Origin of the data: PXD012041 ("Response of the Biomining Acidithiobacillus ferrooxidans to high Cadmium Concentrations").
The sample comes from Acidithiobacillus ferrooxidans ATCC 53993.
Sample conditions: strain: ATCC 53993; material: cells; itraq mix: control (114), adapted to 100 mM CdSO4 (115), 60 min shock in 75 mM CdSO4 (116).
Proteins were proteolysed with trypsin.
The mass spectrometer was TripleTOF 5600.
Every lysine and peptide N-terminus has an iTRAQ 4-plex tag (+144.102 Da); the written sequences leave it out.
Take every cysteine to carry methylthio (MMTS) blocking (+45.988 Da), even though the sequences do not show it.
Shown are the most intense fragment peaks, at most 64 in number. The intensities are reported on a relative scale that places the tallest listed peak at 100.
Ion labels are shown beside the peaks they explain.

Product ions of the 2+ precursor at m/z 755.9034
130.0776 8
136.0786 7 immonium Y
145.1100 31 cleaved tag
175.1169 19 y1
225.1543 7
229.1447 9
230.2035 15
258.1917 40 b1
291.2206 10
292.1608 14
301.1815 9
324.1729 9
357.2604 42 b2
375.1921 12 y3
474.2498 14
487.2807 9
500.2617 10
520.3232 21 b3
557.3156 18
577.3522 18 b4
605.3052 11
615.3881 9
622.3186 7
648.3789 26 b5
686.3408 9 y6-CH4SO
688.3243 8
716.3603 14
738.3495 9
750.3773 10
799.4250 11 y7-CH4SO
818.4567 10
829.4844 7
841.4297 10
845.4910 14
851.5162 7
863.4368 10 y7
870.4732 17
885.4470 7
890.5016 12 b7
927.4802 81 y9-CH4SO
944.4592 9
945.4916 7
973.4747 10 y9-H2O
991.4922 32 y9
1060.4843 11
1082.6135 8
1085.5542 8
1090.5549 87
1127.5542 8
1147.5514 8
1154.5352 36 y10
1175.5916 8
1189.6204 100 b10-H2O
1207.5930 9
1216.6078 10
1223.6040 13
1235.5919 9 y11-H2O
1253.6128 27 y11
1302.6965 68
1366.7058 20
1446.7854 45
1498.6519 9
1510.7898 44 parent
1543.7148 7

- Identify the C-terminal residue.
  Residue: arginine (R).

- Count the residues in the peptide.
  Peptide length = 12 residues.

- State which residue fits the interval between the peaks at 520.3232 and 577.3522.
  Here the gap is 57.0290, a match for glycine (G) with its residue mass of 57.0215.

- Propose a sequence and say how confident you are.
  IVYGALEM(+15.99)VAER
Match confidence: confident
Alternatives: none